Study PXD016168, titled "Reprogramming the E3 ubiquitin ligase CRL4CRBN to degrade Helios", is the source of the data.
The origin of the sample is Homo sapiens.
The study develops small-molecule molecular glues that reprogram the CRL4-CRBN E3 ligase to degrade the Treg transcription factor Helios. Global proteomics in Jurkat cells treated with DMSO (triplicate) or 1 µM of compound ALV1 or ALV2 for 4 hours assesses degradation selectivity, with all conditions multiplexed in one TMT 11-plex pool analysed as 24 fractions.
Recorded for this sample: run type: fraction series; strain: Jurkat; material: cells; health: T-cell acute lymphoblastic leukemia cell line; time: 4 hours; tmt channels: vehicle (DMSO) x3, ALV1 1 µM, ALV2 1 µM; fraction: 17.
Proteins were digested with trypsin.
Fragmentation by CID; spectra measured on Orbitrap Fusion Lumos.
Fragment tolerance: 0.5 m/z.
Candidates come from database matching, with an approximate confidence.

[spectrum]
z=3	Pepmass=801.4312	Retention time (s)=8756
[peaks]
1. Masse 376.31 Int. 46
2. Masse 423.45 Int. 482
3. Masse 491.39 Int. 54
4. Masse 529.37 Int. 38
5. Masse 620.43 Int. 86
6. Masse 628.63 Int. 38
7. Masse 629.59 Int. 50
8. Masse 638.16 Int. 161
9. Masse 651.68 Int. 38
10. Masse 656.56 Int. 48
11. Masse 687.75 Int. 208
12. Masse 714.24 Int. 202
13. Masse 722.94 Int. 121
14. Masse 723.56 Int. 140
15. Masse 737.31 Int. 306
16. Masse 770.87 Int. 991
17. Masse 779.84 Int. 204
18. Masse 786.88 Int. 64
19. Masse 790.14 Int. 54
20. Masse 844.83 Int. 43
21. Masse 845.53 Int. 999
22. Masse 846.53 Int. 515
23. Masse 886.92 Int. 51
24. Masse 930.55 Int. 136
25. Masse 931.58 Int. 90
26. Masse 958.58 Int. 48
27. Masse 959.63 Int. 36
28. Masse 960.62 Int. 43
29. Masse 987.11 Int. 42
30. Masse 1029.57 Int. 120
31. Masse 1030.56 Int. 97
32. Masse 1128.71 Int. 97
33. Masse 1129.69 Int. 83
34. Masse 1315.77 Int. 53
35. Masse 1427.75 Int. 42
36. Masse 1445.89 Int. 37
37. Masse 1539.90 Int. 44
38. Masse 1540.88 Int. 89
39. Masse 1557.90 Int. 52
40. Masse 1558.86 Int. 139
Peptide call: INNAAFEAVVVTNTIPQEDK[TMT6plex] [99%]
Mods: a TMT 6/10/11-plex tag on K20
Chemical formula: C103[13C]4H173N26[15N]O35
Monoisotopic mass: 2401.2692 Da
Precursor mass error: +1.1 ppm
Intensity explained: 86%
Backbone bonds with an ion: 8 of 19
From protein: Ribose-phosphate pyrophosphokinase 2 (PRPS2, P11908)
Precursor neutral mass: 2401.272 Da
Matched peaks:
y(1) 376.31
y(5)++ 423.45
y(2) 491.39
y(3) 620.43
y(9)++ 638.16
y(10)++ 687.75
b(14)-H2O++ 714.24
b(14)++ 722.94
y(11)++ 737.31
b(15)-H2O++ 770.87
b(15)++ 779.84
y(5) 845.53
y(5) M+1 846.53
b(9) 930.55
b(9) M+1 931.58
y(6) 958.58
y(6) M+1 959.63
b(10) 1029.57
b(10) M+1 1030.56
b(11) 1128.71
b(11) M+1 1129.69
b(14)-NH3 1427.75
b(15)-H2O 1539.90
b(15)-NH3 1540.88
b(15) 1557.90